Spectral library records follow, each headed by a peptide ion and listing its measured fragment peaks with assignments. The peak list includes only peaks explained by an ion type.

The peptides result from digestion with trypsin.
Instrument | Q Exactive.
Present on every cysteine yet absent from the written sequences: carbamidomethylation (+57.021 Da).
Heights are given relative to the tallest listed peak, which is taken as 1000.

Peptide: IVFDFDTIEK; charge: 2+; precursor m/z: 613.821
[120.081,779] "Imm-F"
[129.103,432] "y1-H2O"
[130.087,147] "y1-NH3"
[147.113,205] "y1"
[185.165,1000] "a2"
[213.161,213] "b2"
[258.145,134] "y2-H2O"
[276.157,52] "y2"
[346.141,83] "internal FDT-H2O"
[364.152,108] "internal FDT"
[389.242,72] "y3"
[479.180,82] "internal DFDT"
[490.289,42] "y4"
[525.200,53] "internal FDFD"
[752.380,61] "y6"
[867.406,63] "y7"
[1014.479,114] "y8"
Match probability: 99%

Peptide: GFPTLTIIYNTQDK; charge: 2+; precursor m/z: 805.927
[101.071,84] "Imm-Q"
[120.081,663] "Imm-F"
[129.103,174] "y1-H2O"
[130.087,56] "y1-NH3"
[136.076,199] "Imm-Y"
[147.113,91] "y1"
[171.113,559] "internal PT-CO"
[177.103,481] "a2"
[181.098,1000] "internal PT-H2O"
[187.145,293] "internal TL-CO"
[197.129,141] "internal TL-H2O"
[198.087,58] "internal NT-H2O"
[199.108,703] "internal PT"
[199.181,124] "internal II-CO"
[205.098,91] "b2"
[215.140,279] "internal TL"
[216.099,86] "internal NT"
[227.176,78] "internal II"
[230.114,71] "internal TQ"
[244.093,58] "internal QD"
[244.129,51] "y2-H2O"
[262.141,244] "y2"
[278.114,125] "internal YN"
[294.182,399] "internal PTL-H2O"
[310.213,122] "internal LTI-H2O"
[312.193,117] "internal PTL"
[328.223,142] "internal LTI"
[345.141,96] "internal TQD"
[361.151,59] "internal YNT-H2O"
[372.190,98] "y3-H2O"
[373.172,178] "y3-NH3"
[379.160,67] "internal YNT"
[385.189,52] "b4-H2O"
[390.199,127] "y3"
[413.241,206] "internal PTLT"
[459.184,69] "internal NTQD"
[491.246,477] "y4"
[526.324,65] "internal PTLTI"
[588.263,136] "y5-NH3"
[605.291,385] "y5"
[751.324,51] "y6-NH3"
[768.354,793] "y6"
[881.440,791] "y7"
[994.522,242] "y8"
[1095.573,509] "y9"
[1406.752,50] "y12"
Match probability: 99%

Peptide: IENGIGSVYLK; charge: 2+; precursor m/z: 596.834
[102.056,170] "Imm-E"
[129.103,339] "y1-H2O"
[130.087,235] "y1-NH3"
[136.076,1000] "Imm-Y"
[147.113,382] "y1"
[172.072,207] "internal NG"
[215.140,981] "a2"
[226.119,239] "internal GSV-H2O"
[228.134,36] "internal GIG"
[242.186,34] "y2-H2O"
[243.134,495] "b2"
[244.129,82] "internal GSV"
[249.161,122] "internal YL-CO"
[260.198,255] "y2"
[263.138,65] "internal VY"
[277.155,72] "internal YL"
[283.104,124] "internal ENG-H2O"
[285.157,133] "internal NGI"
[301.113,84] "internal ENG"
[407.196,131] "internal GSVY"
[423.260,485] "y3"
[522.331,83] "y4"
[609.364,47] "y5"
[666.385,646] "y6"
[779.467,34] "y7"
[836.486,171] "y8"
[950.540,266] "y9"
[1079.566,116] "y10"
Match probability: 99%